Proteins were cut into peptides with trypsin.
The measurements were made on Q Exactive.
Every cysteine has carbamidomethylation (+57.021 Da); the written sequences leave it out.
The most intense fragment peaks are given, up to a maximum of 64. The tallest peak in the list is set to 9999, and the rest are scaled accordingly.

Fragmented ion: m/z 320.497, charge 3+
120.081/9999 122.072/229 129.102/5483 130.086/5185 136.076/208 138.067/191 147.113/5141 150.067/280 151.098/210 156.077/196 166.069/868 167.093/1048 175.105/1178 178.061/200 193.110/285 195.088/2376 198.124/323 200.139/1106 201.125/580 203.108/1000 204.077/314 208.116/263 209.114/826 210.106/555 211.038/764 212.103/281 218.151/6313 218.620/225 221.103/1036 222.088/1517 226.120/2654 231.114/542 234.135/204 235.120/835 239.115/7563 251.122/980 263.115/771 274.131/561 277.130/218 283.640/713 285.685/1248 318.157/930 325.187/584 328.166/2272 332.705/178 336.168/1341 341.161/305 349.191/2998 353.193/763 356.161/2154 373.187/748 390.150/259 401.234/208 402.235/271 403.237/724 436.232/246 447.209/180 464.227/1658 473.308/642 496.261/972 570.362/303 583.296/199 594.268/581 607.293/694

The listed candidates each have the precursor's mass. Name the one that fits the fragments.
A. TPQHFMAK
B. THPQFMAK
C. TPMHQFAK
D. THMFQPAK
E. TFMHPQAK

Selected: B, THPQFMAK.

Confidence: 99%
What each peak is: y1 147.113, y2 218.151, y3 349.191, y4 496.261, b2 239.115, b3 336.168, b4 464.227, y1-H2O 129.102, y1-NH3 130.086, y2-H2O 200.139, y2-NH3 201.125, y5-NH3 607.293, b2-H2O 221.103, b3-H2O 318.157, b5-NH3 594.268, a4 436.232, internal-PQ-CO 198.124, internal-PQ 226.120, internal-HP 235.120, internal-PQF 373.187, imm(F) 120.081